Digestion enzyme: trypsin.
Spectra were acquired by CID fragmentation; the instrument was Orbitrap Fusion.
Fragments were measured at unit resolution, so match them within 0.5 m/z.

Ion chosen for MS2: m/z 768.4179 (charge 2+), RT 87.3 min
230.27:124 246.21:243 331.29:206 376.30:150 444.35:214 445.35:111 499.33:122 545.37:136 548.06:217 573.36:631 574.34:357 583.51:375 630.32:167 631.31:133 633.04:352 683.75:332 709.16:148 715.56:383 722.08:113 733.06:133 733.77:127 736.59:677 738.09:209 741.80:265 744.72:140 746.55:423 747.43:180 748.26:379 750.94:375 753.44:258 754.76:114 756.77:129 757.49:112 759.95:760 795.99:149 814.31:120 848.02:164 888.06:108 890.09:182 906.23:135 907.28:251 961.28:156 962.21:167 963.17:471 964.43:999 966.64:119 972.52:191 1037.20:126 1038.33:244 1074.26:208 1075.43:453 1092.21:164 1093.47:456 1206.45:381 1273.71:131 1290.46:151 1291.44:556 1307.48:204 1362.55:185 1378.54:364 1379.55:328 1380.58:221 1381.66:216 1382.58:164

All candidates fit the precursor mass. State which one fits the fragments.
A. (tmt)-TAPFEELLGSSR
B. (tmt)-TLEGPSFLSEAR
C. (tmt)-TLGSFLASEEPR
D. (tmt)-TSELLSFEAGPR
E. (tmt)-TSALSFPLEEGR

Candidate B.

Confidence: 99%
Fragment ions: 246.21 -> y2+; 331.29 -> b1+; 444.35 -> b2+; 545.37 -> a3+; 573.36 -> b3+; 630.32 -> b4+; 814.31 -> b6+; 906.23 -> y8+; 963.17 -> y9+